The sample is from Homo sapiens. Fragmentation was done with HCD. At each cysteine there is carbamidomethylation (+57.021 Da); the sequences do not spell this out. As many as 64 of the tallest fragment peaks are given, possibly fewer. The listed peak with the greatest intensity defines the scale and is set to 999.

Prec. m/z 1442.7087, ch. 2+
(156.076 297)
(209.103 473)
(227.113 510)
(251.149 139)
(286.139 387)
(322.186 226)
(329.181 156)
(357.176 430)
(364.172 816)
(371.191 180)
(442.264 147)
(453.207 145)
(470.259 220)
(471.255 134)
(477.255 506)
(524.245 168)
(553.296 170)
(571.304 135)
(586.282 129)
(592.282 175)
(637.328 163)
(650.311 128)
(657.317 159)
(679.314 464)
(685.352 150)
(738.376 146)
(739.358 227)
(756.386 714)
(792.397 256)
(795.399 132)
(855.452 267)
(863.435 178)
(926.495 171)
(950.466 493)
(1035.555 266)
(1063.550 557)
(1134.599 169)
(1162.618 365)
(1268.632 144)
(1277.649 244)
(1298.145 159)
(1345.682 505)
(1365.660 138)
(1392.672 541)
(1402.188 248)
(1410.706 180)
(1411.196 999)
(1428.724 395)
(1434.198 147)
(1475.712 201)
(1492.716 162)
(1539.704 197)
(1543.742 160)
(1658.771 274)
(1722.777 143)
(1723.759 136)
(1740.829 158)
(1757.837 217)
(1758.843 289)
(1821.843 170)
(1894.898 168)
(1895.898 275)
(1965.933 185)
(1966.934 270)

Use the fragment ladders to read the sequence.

In neutral form, the 2+ precursor at m/z 1442.7087 has a mass of 2883.403 Da.

y series from the C-terminal end, starting value H2O + H+ (19.018):
y1 156.076: +137.058 = H
y2 227.113: +71.037 = A
y3 364.172: +137.059 = H
y4 477.255: +113.083 = L/I
y5 592.282: +115.027 = D
y6 679.314: +87.032 = S
y7 792.397: +113.083 = L/I
y8 863.435: +71.038 = A
y9 950.466: +87.031 = S
y? 1345.682: +395.216 = a gap of unknown composition
y? 1492.716: +147.034 = M(+15.99)
y? 1722.777: +230.061 = tentatively D + D
Remaining mass between the last y ion and MH+: 1161.63 = a gap of unknown composition

In the b series, reading runs from the N-terminus and begins at a proton (1.007):
b? 286.139: +285.132 = a gap that fits E + R, or V + W (order open)
b? 357.176: +71.037 = A
b? 470.259: +113.083 = L/I
b? 571.304: +101.045 = T
b? 685.352: +114.048 = N
b? 756.386: +71.034 = A
b? 855.452: +99.066 = V
b? 926.495: +71.043 = A
b? 1063.550: +137.055 = H
b? 1162.618: +99.068 = V
b? 1277.649: +115.031 = D
b? 1392.672: +115.023 = D
b? 1539.704: +147.032 = M(+15.99)
b? 1821.843: +282.139 = a gap of unknown composition

The complement of y 950.466 lies 113.11 from b 1821.843: L/I

Combined: (285.132 Da)ALTNAVAHVDDM[Oxidation](282.139 Da)LSALSDLHAH. These steps give only the mass of each gap. Any L could be I.

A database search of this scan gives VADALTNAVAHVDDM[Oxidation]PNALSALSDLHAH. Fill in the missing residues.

VAD weighs 285.132, for the gap of 285.132.
PNA weighs 282.133, for the gap of 282.139.
Calculated mass 2883.382 Da; observed 2883.403 Da.

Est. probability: 99%
Fragment ions: 156.08 (y1), 227.11 (y2), 364.17 (y3), 477.26 (y4), 592.28 (y5), 679.31 (y6), 792.40 (y7), 863.44 (y8), 950.47 (y9), 1345.68 (y13), 1492.72 (y14), 1722.78 (y16), 286.14 (b3), 357.18 (b4), 470.26 (b5), 571.30 (b6), 685.35 (b7), 756.39 (b8), 855.45 (b9), 926.50 (b10), 1063.55 (b11), 1162.62 (b12), 1277.65 (b13), 1392.67 (b14), 1539.70 (b15), 1821.84 (b18), 209.10 (y2-H2O), 1428.72 (y14-CH4SO), 1543.74 (y15-CH4SO), 1658.77 (y16-CH4SO), 1757.84 (y17-CH4SO), 1894.90 (y18-CH4SO), 1965.93 (y19-CH4SO), 553.30 (b6-H2O), 738.38 (b8-H2O), 739.36 (b8-NH3), 1475.71 (b15-CH4SO), 329.18 (a4), 442.26 (a5), 1035.56 (a11), 251.15 (int LH), 322.19 (int LHA), 371.19 (int ADAL), 453.21 (int SDLH), 1758.84 (y17-CH4SO isotope), 1895.90 (y18-CH4SO isotope), 1966.93 (y19-CH4SO isotope)